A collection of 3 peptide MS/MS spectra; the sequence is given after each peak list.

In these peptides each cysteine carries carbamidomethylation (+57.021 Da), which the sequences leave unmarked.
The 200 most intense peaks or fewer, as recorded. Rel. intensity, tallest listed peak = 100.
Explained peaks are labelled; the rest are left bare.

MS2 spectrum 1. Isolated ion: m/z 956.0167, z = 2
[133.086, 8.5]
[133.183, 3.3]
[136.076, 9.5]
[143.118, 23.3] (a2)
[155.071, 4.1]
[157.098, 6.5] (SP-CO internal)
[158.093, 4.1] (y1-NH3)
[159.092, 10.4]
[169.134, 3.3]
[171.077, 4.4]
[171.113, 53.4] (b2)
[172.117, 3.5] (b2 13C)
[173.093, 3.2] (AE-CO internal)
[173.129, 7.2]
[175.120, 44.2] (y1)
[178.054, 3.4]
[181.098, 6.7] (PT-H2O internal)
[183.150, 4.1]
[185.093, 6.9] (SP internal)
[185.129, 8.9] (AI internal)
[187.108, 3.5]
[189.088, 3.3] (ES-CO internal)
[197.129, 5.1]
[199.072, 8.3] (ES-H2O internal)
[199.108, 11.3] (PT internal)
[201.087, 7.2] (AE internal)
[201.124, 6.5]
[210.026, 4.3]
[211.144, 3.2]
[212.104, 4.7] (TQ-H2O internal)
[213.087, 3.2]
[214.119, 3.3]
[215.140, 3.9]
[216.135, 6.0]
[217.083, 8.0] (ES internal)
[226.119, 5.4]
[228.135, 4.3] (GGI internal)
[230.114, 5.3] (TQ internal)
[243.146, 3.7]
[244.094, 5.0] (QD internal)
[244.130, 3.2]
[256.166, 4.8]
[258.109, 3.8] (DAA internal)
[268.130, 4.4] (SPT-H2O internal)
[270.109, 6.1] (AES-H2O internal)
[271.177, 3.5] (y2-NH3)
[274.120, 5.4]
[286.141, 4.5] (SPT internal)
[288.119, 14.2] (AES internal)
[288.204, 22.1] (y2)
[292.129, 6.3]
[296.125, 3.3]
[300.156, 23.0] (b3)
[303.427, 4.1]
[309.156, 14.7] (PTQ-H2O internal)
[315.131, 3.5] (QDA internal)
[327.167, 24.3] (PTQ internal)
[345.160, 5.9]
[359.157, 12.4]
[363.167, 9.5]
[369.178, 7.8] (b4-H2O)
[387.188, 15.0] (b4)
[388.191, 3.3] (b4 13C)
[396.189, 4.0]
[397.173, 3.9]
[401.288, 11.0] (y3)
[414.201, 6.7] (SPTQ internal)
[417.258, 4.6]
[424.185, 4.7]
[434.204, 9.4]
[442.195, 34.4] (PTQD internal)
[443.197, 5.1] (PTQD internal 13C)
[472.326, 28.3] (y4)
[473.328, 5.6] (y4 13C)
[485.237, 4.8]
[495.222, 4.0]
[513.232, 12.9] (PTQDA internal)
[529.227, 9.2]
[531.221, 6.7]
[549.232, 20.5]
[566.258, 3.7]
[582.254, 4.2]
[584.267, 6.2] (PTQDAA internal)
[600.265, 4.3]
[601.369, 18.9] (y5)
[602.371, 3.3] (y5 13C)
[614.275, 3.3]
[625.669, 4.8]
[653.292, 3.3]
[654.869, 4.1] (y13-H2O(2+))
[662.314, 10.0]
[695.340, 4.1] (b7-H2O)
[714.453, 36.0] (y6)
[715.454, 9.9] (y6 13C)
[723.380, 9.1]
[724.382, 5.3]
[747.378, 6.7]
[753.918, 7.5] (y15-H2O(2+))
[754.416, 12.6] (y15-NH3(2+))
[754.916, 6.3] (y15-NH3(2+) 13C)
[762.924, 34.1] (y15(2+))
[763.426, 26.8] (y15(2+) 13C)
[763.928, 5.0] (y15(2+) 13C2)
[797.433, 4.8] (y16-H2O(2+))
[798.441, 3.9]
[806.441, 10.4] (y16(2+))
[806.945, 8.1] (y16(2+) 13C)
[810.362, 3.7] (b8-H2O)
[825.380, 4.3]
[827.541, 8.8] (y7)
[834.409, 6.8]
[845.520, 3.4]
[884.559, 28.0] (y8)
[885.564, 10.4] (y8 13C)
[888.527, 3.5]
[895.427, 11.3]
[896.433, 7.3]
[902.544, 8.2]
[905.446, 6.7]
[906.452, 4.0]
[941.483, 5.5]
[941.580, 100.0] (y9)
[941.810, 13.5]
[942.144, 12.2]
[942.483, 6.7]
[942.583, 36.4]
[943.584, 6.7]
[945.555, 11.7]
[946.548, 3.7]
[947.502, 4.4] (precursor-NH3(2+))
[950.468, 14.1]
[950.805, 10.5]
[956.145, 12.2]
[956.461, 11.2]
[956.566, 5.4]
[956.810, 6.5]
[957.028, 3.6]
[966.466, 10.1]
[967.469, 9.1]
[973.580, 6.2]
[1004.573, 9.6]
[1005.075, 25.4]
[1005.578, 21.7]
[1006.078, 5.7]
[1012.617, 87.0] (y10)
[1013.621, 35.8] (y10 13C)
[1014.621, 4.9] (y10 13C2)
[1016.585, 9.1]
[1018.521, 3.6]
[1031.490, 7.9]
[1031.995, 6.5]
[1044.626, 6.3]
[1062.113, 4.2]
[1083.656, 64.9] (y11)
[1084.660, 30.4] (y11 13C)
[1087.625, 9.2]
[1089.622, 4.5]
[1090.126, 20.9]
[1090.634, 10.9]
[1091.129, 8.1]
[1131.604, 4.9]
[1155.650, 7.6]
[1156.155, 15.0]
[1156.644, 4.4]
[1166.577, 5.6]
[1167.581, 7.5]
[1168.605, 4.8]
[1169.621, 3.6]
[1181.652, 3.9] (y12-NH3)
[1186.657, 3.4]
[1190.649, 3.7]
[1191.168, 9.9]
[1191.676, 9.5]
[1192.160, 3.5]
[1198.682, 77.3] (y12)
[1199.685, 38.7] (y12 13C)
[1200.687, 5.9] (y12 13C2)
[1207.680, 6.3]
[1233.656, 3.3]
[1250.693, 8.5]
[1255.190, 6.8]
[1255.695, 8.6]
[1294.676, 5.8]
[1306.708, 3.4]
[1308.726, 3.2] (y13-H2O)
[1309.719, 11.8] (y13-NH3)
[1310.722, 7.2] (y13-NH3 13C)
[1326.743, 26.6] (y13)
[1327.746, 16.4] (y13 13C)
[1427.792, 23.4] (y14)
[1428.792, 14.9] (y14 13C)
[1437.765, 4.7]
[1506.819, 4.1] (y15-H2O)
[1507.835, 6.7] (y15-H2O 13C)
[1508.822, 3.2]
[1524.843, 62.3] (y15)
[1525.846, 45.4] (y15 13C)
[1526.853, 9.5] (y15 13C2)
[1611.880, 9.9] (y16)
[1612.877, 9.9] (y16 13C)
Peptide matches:
- VAESPTQDAAGGILEAILR (secure)
Elemental formula: C82H139N23O29
Explained intensity: 63%
Residues the ladder does not order: V1-A2

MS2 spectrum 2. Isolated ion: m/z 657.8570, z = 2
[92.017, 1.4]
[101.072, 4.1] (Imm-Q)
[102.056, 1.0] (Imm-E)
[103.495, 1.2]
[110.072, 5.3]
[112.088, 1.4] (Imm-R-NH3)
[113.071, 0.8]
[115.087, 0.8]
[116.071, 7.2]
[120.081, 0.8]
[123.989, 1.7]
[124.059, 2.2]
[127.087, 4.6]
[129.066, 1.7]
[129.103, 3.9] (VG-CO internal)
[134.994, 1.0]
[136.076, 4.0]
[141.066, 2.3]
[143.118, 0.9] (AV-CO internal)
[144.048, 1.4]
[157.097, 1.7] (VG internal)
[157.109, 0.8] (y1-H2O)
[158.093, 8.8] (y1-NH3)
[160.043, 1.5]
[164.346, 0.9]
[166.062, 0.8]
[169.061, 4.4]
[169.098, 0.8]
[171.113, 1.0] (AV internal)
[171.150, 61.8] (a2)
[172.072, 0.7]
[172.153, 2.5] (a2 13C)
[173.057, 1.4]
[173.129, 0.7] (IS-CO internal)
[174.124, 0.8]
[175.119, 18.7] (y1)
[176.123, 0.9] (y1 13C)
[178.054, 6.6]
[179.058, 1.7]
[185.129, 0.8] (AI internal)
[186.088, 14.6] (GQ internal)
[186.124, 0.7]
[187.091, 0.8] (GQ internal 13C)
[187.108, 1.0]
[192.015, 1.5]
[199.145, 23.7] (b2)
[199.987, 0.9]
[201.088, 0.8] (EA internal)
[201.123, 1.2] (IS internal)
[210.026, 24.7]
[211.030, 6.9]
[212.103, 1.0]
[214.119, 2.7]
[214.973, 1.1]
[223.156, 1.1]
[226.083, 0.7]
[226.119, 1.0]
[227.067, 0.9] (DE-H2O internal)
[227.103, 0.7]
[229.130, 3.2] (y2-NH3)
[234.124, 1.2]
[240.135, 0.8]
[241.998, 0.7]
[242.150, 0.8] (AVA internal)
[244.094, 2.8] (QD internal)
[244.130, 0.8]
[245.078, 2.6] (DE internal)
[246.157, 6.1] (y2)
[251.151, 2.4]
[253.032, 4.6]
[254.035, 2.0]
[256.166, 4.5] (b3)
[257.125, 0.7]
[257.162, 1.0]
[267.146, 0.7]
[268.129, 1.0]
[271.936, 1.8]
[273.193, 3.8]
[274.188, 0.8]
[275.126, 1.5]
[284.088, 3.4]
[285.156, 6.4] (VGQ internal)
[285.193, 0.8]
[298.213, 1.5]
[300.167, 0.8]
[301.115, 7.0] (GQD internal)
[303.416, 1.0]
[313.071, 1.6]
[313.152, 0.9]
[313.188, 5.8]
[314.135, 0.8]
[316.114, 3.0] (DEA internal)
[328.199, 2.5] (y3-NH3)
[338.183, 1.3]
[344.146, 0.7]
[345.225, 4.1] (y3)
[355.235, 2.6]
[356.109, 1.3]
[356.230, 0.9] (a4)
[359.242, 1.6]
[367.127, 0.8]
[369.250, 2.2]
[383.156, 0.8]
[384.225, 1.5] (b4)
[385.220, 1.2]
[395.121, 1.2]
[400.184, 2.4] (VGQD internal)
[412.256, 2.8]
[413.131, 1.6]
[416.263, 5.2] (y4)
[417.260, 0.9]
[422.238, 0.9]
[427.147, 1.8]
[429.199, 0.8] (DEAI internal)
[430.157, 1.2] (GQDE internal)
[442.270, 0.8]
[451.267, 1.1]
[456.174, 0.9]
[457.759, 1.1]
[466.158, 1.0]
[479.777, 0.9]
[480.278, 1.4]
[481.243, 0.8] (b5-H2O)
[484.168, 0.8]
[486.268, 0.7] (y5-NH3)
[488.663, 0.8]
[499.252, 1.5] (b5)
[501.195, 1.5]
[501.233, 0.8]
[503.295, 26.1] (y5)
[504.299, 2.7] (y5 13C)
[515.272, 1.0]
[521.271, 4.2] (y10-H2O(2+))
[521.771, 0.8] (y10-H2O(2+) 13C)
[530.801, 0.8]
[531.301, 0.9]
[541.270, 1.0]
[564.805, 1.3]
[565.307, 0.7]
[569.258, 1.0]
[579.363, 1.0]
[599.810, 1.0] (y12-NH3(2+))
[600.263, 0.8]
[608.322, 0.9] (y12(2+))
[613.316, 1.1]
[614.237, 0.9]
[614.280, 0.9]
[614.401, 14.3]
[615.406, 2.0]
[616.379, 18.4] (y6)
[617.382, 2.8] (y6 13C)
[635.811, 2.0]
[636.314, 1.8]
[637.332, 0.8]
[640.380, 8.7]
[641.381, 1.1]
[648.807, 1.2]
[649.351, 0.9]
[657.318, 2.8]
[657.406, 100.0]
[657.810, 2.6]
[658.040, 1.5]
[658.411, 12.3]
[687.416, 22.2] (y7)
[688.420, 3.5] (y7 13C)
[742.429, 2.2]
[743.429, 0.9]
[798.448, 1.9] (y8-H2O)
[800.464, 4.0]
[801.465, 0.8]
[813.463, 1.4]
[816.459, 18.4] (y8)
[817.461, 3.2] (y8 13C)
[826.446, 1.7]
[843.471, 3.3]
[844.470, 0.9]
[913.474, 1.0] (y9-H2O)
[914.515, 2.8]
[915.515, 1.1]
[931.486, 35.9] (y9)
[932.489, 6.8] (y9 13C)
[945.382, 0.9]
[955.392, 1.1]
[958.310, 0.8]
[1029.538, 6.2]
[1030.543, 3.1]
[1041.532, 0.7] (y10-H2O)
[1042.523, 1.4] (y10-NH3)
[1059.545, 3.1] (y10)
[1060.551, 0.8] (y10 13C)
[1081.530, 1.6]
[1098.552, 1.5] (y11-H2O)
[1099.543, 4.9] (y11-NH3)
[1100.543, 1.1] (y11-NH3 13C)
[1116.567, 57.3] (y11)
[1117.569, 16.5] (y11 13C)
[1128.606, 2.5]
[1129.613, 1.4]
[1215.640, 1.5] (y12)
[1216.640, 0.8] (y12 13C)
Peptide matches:
- VVGQDEAISAVAR (secure)
Elemental formula: C55H95N17O20
Explained intensity: 55%
Residues the ladder does not order: none

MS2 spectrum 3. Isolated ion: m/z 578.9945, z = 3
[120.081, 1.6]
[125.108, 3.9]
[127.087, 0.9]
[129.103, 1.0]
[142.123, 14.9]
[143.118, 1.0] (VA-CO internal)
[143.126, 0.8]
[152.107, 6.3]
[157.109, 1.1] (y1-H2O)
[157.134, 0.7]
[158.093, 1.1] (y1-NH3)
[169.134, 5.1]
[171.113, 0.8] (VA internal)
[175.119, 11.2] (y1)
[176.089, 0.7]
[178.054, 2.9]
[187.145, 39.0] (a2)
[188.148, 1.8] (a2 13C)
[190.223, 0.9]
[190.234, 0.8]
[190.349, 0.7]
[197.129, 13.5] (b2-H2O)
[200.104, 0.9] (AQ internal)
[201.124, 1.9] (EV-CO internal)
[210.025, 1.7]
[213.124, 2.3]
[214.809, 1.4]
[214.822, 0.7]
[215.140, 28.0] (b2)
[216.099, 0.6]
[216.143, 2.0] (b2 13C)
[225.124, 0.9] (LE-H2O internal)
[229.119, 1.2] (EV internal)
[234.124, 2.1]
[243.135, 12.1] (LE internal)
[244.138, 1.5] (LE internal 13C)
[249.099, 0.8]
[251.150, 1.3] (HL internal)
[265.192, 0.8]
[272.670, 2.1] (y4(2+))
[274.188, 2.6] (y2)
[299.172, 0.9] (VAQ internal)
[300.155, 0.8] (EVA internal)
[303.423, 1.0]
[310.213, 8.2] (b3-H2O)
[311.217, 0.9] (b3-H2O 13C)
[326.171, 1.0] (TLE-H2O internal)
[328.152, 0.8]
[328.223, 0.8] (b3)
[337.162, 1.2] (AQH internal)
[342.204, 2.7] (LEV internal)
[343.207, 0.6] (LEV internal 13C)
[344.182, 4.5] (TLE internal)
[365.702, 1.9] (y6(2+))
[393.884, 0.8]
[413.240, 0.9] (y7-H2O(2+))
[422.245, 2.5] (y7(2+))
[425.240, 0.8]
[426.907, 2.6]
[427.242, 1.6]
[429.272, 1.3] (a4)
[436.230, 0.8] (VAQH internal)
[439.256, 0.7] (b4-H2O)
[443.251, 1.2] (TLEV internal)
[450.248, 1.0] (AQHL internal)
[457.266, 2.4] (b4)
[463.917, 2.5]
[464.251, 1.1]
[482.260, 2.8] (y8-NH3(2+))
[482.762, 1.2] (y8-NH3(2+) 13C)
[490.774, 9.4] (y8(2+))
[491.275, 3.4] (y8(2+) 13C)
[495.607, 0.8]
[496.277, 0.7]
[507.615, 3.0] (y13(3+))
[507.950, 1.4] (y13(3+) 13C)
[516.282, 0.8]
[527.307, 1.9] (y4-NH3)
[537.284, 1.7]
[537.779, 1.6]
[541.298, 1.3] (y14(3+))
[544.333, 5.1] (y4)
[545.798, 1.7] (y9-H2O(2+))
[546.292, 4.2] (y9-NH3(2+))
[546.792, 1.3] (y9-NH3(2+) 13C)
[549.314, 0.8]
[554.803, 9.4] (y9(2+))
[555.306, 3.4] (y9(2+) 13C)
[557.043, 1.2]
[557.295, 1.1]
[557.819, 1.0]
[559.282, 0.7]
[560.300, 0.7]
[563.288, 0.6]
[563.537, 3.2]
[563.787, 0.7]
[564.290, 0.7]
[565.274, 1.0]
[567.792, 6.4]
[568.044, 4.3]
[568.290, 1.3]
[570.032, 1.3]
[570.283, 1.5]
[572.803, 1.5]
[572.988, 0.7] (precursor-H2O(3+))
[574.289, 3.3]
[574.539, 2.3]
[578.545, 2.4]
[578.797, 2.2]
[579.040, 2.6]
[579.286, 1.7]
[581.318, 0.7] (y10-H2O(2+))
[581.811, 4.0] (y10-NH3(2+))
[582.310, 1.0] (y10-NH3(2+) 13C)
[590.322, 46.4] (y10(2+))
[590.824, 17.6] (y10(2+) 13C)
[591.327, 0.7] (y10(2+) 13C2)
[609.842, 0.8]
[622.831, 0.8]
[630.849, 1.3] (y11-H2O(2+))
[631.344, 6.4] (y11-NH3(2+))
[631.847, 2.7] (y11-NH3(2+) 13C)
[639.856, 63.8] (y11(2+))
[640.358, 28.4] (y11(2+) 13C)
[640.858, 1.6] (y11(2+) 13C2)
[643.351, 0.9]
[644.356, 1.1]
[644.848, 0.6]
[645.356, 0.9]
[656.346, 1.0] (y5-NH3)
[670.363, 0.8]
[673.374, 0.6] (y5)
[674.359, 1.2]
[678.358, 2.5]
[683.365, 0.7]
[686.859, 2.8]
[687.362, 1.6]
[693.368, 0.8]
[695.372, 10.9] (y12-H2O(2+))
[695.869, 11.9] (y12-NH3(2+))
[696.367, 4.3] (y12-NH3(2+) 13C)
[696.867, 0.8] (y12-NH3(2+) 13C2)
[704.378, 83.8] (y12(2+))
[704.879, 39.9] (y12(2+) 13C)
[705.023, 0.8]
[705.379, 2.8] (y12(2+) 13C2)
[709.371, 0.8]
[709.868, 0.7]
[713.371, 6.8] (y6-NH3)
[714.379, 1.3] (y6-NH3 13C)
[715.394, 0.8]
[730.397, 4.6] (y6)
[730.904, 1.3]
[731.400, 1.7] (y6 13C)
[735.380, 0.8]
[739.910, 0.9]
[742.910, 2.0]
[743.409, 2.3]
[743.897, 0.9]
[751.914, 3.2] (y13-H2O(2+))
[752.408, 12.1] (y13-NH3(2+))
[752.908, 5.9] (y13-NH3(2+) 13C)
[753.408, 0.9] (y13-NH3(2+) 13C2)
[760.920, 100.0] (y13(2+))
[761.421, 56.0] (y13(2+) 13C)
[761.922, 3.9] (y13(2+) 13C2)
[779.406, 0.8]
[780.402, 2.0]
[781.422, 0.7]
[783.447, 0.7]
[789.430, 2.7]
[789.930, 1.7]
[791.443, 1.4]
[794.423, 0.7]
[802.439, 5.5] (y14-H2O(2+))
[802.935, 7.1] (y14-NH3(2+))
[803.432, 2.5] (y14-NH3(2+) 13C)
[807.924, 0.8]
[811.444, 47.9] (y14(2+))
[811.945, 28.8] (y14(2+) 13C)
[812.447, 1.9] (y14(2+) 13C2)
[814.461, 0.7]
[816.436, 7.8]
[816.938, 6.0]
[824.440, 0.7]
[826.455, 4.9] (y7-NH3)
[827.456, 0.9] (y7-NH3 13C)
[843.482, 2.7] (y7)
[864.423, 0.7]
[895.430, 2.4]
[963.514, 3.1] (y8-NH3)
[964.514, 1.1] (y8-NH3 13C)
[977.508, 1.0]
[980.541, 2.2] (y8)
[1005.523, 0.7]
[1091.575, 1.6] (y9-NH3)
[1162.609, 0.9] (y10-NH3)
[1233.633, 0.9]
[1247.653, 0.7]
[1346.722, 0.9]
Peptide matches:
- LTLEVAQHLGENRVR (secure)
Elemental formula: C74H127N25O23
Explained intensity: 83%
Residues the ladder does not order: N12-R13

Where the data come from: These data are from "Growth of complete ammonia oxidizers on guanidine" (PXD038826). Species: Candidatus Nitrospira inopinata. Cells lysed in urea/thiourea, reduced with DTT, alkylated with iodoacetamide, trypsin digested, desalted on C18 ZipTips; nanoLC-MS on Q Exactive HF, Orbitrap MS 350-1550 m/z at 120,000 resolution. For digestion, trypsin was used. These are HCD spectra acquired on Q Exactive HF.